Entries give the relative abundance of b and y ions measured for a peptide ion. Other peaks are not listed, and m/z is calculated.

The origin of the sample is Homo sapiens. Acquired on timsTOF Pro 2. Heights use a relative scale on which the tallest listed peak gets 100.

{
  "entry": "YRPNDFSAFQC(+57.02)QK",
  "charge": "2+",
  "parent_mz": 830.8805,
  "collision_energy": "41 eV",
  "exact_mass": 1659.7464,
  "moz": [320.172,646.294,710.329,868.398,951.432,1015.467,1098.500,1226.559],
  "height": [56,60,73,78,20,22,54,100],
  "label": ["b2","b5","y5","y7","b8","y8","b9","b10"]
}

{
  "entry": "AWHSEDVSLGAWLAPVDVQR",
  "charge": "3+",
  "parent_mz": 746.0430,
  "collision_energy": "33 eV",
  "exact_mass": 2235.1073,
  "moz": [258.124,357.201,402.246,456.696,541.749,577.267,616.341,670.307,713.394,726.849,784.431,897.515,912.385,921.473,1082.490,1083.595,1153.527,1154.632,1339.607,1452.691],
  "height": [40,39,30,45,35,50,33,42,100,52,30,26,10,26,22,28,11,21,30,14],
  "label": ["b2","y6++","y3","b8++","b10++","b11++","y5","b12++","y6","b13++","y7","y8","b8","y17++","b10","y9","b11","y10","b12","b13"]
}

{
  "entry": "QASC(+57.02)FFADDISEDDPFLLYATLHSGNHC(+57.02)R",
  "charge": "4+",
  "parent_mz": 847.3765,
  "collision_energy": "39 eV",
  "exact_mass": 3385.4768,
  "moz": [335.150,447.166,472.209,541.251,576.770,594.234,643.273,658.302,714.844,730.305,741.302,771.386,812.340,844.920,867.364,893.446,927.367,950.960,980.448,1008.473,1042.393,1072.995,1081.496,1116.511,1152.533,1155.478,1230.566,1242.510,1288.080,1315.596,1428.680],
  "height": [37,33,74,48,61,57,22,76,61,37,21,66,50,97,35,78,34,55,45,45,28,67,100,64,32,21,44,31,13,30,21],
  "label": ["y2","b4","y3","y9++","y10++","b5","y5","y11++","y12++","y6","b6","y13++","b7","y14++","y7","y15++","b8","y16++","y8","y17++","b9","y18++","y9","y19++","y10","b10","y21++","b11","y22++","y11","y12"]
}